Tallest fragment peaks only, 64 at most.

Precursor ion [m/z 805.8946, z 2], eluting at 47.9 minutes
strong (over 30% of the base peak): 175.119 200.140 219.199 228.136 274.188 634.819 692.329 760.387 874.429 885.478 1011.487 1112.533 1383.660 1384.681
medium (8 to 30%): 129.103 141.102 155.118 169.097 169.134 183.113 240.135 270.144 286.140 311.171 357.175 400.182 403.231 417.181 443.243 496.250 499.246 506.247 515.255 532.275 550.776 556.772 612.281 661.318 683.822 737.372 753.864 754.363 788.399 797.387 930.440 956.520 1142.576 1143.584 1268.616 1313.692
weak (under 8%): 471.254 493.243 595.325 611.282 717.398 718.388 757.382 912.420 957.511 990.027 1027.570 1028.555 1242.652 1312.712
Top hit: NIDGVTHNVEEEVR
Assignment confidence: 99%
Calculated monoisotopic mass: 1609.7696 Da; Mass error: +3.1 ppm; Bonds covered: 12 of 13; Taxon: Drosophila melanogaster; Neutral mass: 1609.775 Da; Residues the ladder does not order: N1-I2
Identified fragments: 200.140 a2+, 1112.533 y9+, 1011.487 y8+, 874.429 y7+, 1383.660 y12+, 274.188 y2+, 692.329 y12++, 634.819 y11++, 228.136 b2+, 175.119 y1+, 760.387 y6+, 506.247 y8++, 1268.616 y11+, 556.772 y9++, 797.387 prec-NH3++, 400.182 b4+, 286.140 int. IDG, 661.318 y5+, 532.275 y4+, 403.231 y3+, 683.822 y12-NH3++, 499.246 b5+, 471.254 a5+

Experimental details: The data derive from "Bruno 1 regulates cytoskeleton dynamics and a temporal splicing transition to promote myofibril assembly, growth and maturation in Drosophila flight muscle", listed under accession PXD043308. Sample species: Drosophila melanogaster. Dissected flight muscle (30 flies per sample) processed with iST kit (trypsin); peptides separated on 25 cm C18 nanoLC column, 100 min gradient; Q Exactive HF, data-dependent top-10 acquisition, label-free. The sample: material: flight muscle. The protease used was trypsin. How were the spectra acquired? On Q Exactive HF, using HCD.